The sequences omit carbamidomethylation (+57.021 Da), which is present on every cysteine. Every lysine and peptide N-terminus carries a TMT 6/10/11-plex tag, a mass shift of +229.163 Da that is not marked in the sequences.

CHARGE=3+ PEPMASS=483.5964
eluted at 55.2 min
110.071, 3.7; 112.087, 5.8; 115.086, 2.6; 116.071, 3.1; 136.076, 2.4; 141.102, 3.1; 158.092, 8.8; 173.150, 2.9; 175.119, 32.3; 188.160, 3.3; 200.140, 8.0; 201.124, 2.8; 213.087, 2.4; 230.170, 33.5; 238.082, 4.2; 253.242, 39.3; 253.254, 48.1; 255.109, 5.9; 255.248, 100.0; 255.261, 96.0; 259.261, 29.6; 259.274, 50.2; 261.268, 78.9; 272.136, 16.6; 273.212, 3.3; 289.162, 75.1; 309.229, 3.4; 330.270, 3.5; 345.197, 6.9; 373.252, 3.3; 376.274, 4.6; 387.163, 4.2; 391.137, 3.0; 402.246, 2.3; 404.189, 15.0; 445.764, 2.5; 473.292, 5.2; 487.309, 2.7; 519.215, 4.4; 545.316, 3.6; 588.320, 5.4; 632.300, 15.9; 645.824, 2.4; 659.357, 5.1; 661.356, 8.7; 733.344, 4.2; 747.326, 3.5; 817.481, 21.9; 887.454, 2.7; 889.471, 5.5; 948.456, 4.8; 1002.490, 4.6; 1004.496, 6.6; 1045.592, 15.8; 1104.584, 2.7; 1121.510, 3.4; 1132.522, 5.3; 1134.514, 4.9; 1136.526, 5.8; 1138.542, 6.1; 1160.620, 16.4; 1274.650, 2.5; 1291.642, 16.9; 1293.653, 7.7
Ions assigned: 175.12 y1, 289.16 y2, 404.19 y3, 519.22 y4, 632.30 y5, 747.33 y6, 1104.58 y7, 345.20 b1, 817.48 b3, 1045.59 b5, 1160.62 b6, 158.09 y1-NH3, 272.14 y2-NH3, 387.16 y3-NH3, 112.09 imm R-NH3, 230.17 whole tag
Peptide: DKDIDDNR
Probability: 99%
Molecular formula: C54[13C]8H103N15[15N]2O22; Theoretical neutral mass: 1447.7673 Da; Error: +0.1 ppm; Share of listed intensity explained: 31%; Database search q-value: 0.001; Protein match: LDLR chaperone MESD (MGAL_10B049479, A0A8B6DAX4); Residues: 225-232; Measured neutral mass: 1447.767 Da; Stretches of unproven order: none

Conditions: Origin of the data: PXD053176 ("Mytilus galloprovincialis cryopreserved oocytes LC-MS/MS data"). Taxon: Mytilus galloprovincialis. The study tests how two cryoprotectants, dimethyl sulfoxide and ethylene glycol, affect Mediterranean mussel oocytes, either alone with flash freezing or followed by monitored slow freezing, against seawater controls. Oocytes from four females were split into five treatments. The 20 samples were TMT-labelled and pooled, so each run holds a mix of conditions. Experimental condition: material: oocytes; multiplexed conditions: seawater control, DMSO 1.5 M, ethylene glycol 1.5 M, each cryoprotectant with flash freezing or monitored slow freezing; fraction: 1. Proteolysis was carried out with trypsin. Instrument = LTQ Orbitrap Elite.